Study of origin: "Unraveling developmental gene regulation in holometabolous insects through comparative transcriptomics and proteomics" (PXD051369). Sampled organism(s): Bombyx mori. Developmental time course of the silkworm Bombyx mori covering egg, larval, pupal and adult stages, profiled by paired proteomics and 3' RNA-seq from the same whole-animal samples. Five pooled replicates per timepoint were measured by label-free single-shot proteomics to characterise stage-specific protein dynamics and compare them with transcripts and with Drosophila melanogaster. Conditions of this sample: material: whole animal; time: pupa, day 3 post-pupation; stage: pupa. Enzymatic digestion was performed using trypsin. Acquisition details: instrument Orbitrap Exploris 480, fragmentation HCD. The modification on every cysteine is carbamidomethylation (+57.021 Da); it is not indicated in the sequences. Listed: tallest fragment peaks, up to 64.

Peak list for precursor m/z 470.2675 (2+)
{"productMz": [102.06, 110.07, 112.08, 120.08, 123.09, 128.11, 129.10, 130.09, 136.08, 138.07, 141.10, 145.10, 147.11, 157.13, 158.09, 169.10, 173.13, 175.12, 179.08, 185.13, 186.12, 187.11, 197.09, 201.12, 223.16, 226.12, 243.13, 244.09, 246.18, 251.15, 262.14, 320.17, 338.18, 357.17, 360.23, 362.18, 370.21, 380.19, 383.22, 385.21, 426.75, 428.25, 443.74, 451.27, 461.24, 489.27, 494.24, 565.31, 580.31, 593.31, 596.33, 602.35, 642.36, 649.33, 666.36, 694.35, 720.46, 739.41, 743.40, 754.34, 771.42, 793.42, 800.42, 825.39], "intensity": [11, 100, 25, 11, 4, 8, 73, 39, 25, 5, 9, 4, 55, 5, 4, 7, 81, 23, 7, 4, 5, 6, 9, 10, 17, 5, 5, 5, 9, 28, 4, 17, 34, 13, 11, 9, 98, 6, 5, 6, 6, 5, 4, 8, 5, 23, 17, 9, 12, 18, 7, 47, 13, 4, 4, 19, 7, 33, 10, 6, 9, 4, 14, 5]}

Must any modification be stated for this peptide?
Modifications to report: none.

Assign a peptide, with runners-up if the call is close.
SLHLENVK
Reliability: 99%
Not ruled out: none

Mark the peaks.
  102.06 imm. E
  110.07 imm. H
  129.10 y(1)-18
  130.09 y(1)-17
  147.11 y(1)
  173.13 a(2)
  201.12 b(2)
  223.16 int(LH-28)
  243.13 int(LE)
  244.09 int(EN)
  246.18 y(2)
  251.15 int(LH)
  320.17 b(3)-18
  338.18 b(3)
  360.23 y(3)
  362.18 int(HLE-18)
  370.21 y(6)^2
  380.19 int(HLE)
  426.75 y(7)^2
  451.27 b(4)
  489.27 y(4)
  494.24 int(HLEN)
  580.31 b(5)
  602.35 y(5)
  666.36 a(6)
  694.35 b(6)
  739.41 y(6)
  793.42 b(7)

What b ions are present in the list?
b2, b3, b4, b5, b6 and b7.

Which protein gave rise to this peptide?
Cytosolic purine 5'-nucleotidase (A0A8R1WL78), residues 97 to 104 (not unique: other genes encoding it, 4).

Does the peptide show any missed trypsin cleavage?
Zero.

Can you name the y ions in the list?
y1, y2, y3, y4, y5, y6 and y7.